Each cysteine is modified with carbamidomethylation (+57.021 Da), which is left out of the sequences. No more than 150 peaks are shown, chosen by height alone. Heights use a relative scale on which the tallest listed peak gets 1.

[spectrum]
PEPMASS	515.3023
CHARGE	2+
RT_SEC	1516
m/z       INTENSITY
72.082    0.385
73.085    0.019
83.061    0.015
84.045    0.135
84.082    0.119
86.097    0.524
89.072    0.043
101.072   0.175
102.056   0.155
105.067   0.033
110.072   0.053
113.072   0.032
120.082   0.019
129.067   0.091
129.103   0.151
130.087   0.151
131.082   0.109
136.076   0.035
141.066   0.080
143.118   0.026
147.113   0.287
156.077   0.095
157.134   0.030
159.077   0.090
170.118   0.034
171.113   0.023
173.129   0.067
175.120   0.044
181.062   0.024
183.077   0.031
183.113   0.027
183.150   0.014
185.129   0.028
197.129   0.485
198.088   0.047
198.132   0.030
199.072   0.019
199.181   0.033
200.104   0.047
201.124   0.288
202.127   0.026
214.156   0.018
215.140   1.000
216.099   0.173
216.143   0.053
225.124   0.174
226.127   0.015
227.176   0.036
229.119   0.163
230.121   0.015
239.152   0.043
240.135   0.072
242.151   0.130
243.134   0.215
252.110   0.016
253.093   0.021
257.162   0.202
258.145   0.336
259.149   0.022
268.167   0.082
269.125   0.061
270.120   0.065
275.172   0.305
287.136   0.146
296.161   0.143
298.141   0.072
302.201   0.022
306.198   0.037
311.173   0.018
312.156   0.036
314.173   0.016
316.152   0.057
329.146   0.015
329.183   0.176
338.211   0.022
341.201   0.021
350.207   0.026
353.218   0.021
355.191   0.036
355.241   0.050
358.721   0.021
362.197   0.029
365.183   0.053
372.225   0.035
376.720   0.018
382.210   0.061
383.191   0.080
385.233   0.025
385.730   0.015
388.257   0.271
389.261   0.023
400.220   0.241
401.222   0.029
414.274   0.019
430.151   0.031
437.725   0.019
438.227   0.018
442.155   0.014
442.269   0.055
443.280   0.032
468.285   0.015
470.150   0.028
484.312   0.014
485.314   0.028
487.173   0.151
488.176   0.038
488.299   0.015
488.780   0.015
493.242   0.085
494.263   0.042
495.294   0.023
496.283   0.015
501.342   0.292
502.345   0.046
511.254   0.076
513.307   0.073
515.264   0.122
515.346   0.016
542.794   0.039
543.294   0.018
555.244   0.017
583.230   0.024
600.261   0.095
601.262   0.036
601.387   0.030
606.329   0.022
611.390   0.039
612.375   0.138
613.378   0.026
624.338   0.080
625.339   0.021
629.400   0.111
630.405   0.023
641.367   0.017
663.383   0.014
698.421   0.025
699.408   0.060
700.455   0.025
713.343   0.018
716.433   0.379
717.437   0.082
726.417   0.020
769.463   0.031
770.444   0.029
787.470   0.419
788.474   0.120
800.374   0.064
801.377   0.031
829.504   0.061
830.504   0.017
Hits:
#1 ELASQLIQK: 0.99
Chemical formula: C45H80N12O15
Calculated monoisotopic mass: 1028.5866 Da
Matched intensity: 64%
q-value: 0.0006
Observed mass: 1028.590 Da
Order not fixed by the main ion series: E1-L2
Ions assigned: 147.113 [y1], 275.172 [y2], 388.257 [y3], 501.342 [y4], 629.400 [y5], 716.433 [y6], 358.721 [y6²⁺], 787.470 [y7], 243.134 [b2], 314.173 [b3], 129.103 [y1-H2O], 130.087 [y1-NH3], 257.162 [y2-H2O], 258.145 [y2-NH3], 484.312 [y4-NH3], 612.375 [y5-NH3], 698.421 [y6-H2O], 699.408 [y6-NH3], 350.207 [y6-NH3²⁺], 769.463 [y7-H2O], 770.444 [y7-NH3], 385.233 [y7-H2O²⁺], 442.269 [y8-NH3²⁺], 225.124 [b2-H2O], 296.161 [b3-H2O], 383.191 [b4-H2O], 511.254 [b5-H2O], 624.338 [b6-H2O], 102.056 [a1], 215.140 [a2], 131.082 [internal AS-CO], 141.066 [internal AS-H2O], 157.134 [internal LA-CO], 159.077 [internal AS], 185.129 [internal LA], 198.088 [internal SQ-H2O], 199.181 [internal LI-CO], 214.156 [internal QL-CO], 216.099 [internal SQ], 227.176 [internal LI], 242.151 [internal QL], 269.125 [internal ASQ-H2O], 287.136 [internal ASQ], 311.173 [internal SQL-H2O], 329.183 [internal SQL], 400.220 [internal LASQ], 84.045 [E-H2O immonium], 84.082 [K-NH3 immonium], 86.097 [L/I immonium], 101.072 [Q immonium], 216.143 [a2 isotope], 226.127 [b2-H2O isotope], 259.149 [y2-NH3 isotope], 389.261 [y3 isotope], 401.222 [internal LASQ isotope], 502.345 [y4 isotope], 613.378 [y5-NH3 isotope], 625.339 [b6-H2O isotope], 630.405 [y5 isotope], 717.437 [y6 isotope], 788.474 [y7 isotope]

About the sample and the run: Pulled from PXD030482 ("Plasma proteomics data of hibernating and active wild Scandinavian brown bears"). organism=Ursus arctos arctos. The sample: material: blood plasma (EDTA); extract: 50K MWCO filter permeate. The proteins had been digested by trypsin. Precursors were fragmented using HCD; instrument: Q Exactive HF.